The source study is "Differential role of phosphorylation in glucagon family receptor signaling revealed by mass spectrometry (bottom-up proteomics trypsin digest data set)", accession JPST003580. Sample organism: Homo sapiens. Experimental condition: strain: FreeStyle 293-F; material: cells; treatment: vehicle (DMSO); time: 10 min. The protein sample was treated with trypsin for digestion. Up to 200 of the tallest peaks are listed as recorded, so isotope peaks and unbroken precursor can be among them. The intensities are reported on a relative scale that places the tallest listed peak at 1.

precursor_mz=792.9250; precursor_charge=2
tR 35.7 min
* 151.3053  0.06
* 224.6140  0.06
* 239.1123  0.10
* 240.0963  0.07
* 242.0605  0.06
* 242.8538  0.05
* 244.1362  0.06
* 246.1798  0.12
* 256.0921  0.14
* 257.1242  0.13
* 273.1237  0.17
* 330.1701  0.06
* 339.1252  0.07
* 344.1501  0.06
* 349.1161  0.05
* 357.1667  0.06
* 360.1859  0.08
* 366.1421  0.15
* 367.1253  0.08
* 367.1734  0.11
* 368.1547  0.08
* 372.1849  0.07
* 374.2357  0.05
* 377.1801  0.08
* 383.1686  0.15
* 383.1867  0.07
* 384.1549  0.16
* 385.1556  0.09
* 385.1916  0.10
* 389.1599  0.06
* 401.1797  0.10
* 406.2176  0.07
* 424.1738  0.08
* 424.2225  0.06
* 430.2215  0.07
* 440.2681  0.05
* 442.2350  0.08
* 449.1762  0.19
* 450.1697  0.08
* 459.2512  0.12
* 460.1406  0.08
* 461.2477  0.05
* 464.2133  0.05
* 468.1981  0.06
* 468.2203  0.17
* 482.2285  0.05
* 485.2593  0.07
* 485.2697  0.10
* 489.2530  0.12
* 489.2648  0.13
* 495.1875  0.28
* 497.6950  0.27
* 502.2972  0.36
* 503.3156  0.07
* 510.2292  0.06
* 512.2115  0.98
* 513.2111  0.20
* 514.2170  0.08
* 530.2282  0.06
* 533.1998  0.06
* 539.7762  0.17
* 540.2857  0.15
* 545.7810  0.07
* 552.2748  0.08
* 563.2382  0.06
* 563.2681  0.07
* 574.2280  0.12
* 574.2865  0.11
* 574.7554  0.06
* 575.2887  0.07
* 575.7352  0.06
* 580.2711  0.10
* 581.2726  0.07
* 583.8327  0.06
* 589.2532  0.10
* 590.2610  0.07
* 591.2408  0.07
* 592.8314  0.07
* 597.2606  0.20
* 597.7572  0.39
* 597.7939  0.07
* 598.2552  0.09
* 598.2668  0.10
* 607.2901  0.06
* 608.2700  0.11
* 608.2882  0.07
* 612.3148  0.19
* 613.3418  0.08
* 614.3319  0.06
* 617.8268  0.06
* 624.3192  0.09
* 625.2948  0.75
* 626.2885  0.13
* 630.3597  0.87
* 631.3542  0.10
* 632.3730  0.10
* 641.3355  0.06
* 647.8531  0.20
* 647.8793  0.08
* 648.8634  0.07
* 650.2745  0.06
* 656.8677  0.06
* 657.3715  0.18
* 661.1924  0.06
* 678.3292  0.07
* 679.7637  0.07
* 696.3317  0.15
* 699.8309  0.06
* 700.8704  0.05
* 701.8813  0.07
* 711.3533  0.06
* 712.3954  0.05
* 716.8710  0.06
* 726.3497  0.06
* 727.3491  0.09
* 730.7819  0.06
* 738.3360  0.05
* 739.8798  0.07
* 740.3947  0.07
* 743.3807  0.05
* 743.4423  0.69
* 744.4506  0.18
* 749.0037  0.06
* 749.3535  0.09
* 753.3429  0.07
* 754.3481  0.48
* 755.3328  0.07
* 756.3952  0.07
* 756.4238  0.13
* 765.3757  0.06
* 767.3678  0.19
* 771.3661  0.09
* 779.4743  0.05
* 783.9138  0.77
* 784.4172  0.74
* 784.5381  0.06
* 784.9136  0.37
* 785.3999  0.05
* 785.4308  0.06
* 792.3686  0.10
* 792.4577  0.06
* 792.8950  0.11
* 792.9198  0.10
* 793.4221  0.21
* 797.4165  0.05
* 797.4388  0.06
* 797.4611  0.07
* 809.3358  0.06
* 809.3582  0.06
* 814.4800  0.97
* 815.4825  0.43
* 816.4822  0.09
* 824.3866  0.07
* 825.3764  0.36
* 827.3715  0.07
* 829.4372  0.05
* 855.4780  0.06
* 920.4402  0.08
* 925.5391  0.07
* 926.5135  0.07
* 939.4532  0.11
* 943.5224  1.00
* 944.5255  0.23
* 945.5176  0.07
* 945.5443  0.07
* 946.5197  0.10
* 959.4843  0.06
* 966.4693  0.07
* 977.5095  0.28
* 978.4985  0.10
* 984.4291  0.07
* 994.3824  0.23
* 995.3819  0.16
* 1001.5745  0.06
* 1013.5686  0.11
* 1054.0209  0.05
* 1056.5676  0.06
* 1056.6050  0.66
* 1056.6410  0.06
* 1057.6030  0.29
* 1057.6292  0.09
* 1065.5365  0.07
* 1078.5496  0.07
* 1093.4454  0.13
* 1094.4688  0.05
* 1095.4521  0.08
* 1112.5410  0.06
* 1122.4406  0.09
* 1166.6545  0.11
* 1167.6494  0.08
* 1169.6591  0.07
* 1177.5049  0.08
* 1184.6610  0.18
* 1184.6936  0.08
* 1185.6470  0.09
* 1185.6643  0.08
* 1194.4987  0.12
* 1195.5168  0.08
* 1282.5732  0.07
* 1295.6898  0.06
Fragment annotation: 246.1798 y2+, 256.0921 b2-NH3+, 257.1242 int QQ, 273.1237 b2+, 374.2357 y3+, 383.1686 b3-H2O+, 384.1549 b3-NH3+, 385.1556 b3-NH3+ 13C, 401.1797 b3+, 485.2697 y4-NH3+, 502.2972 y4+, 512.2115 b4-NH3+, 513.2111 b4-NH3+ 13C, 514.2170 b4-NH3+ 13C2, 583.8327 y10-H2O++, 592.8314 y10++, 613.3418 y5-NH3+, 624.3192 b5-H2O+, 625.2948 b5-NH3+, 630.3597 y5+, 647.8531 y11-H2O++, 656.8677 y11++, 743.4423 y6+, 744.4506 y6+ 13C, 753.3429 b6-H2O+, 754.3481 b6-NH3+, 771.3661 b6+, 783.9138 precursor-H2O++, 784.4172 precursor-H2O++ 13C, 784.9136 precursor-H2O++ 13C2, 792.9198 precursor++, 797.4611 y7-NH3+, 814.4800 y7+, 815.4825 y7+ 13C, 816.4822 y7+ 13C2, 824.3866 b7-H2O+, 825.3764 b7-NH3+, 943.5224 y8+, 944.5255 y8+ 13C, 1056.6050 y9+, 1057.6030 y9+ 13C, 1065.5365 b9-H2O+, 1166.6545 y10-H2O+, 1167.6494 y10-H2O+ 13C, 1184.6610 y10+, 1185.6643 y10+ 13C, 1295.6898 y11-NH3+
Hits: {"[+57.0215]-QSQQLEALQQQVK": "45%", "anything else": "55%"}
Neutral mass: 1583.835 Da